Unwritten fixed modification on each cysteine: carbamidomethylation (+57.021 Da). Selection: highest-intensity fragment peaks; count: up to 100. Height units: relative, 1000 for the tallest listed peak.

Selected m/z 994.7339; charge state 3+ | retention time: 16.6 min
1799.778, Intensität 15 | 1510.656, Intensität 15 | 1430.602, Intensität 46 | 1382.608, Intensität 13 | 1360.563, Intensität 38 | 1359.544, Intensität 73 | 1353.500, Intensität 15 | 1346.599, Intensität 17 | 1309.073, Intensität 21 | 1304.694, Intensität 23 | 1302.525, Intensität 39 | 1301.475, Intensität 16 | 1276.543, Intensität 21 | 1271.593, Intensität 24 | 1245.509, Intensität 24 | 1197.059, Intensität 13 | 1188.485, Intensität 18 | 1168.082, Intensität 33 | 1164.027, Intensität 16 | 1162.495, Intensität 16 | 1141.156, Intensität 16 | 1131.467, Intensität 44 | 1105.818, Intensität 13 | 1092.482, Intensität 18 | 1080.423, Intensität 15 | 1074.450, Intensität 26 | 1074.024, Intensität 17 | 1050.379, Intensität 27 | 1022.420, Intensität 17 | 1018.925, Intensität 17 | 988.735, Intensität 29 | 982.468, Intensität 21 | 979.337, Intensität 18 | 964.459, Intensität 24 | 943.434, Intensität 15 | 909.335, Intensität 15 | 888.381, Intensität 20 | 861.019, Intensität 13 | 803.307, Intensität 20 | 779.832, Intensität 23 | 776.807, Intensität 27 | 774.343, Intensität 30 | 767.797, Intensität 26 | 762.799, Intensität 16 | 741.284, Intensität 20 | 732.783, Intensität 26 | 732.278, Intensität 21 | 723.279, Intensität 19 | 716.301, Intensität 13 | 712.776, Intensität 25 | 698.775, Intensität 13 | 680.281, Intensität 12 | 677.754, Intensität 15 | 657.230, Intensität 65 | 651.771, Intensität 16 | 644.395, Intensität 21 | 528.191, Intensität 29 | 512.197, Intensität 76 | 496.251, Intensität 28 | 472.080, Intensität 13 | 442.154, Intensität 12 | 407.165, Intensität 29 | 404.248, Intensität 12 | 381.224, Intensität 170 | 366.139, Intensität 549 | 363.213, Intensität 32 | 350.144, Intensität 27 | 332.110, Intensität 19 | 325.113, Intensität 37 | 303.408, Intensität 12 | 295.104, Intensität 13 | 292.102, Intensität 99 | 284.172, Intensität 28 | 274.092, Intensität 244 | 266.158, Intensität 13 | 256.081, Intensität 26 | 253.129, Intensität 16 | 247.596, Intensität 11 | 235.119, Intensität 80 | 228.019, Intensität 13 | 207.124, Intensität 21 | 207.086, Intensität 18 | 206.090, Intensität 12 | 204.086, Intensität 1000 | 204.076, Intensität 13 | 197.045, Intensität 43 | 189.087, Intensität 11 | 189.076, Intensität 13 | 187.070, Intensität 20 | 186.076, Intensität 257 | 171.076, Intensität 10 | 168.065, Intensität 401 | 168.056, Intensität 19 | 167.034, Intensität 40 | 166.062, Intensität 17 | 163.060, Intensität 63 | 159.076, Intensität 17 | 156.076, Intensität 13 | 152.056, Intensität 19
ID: TDN[Deamidated]AGDQHGGGGGGGGGAGAAGGGGGGENYDDPHK
Probability correct: 0.85
Next best: other, probability 0.15
Mods: deamidation on N3; Formula: C116H168N42O52; Calculated monoisotopic mass: 2981.1793 Da; Error: +0.2 ppm; Residues whose order the peaks leave open: T1-N3, A4-G17, G27-E28, Y30-D31, H34-K35
Annotated peaks: 189.087 [a2], 284.172 [y2], 332.110 [b3], 363.213 [y3-18], 381.224 [y3], 442.154 [b5-18], 496.251 [y4], 651.771 [y13^2+], 680.281 [y14^2+], 712.776 [b18^2+], 732.278 [b19-18^2+], 732.783 [b19-17^2+], 741.284 [b19^2+], 767.797 [b20-18^2+], 774.343 [y6], 776.807 [b20^2+], 779.832 [y17^2+], 803.307 [b21-18^2+], 888.381 [y7], 988.735 [precursor-18^3+], 1050.379 [b12-18], 1074.450 [y9], 1131.467 [y10], 1188.485 [y11], 1245.509 [y12], 1301.475 [b32^2+], 1302.525 [y13], 1353.500 [b17], 1359.544 [y14], 1430.602 [y15]

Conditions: Digestion protease: trypsin. Fragmentation used: HCD.